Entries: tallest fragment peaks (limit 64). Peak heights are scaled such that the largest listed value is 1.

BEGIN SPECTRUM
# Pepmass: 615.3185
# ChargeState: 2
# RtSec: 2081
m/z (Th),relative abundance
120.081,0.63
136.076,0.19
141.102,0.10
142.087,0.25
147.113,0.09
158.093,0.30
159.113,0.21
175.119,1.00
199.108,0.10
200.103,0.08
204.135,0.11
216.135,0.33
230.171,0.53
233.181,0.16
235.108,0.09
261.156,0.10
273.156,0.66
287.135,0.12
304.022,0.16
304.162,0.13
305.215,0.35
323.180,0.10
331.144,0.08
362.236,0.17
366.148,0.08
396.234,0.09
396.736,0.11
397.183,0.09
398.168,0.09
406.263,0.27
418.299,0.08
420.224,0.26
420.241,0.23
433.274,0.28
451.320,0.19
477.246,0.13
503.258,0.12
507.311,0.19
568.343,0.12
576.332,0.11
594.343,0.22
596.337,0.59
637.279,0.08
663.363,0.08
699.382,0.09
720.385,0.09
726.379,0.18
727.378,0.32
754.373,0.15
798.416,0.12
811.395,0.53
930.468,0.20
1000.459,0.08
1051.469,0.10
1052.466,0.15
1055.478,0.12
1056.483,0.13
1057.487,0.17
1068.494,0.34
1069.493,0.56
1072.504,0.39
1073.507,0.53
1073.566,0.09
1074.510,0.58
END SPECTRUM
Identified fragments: imm Y (136.076), y1-NH3 (158.093), y1 (175.119), y2-NH3 (287.135), y2 (304.162), whole tag (305.215), MAQ internal (331.144), b1 (362.236), AYM internal (366.148), b2 (433.274), y4 (503.258), a3 (568.343), b3 (596.337), a4 (699.382), b4 (727.378), b5 (798.416)
Hits:
* (+304.21)-GAYMAQER (prob. 99%)
Modified residues: a TMTpro tag on the N-terminus; Explained intensity: 28%; Protein match: Proline dehydrogenase (Prodh, F1MAR6); Position in protein: 470-477

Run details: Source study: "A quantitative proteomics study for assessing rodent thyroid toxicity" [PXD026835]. The sample was taken from Rattus norvegicus. The sample: strain: Wistar (RjHan:WI), male; material: liver; fraction: 1. Peptides were produced with trypsin as the protease. Precursors were fragmented using HCD; instrument: Q Exactive HF.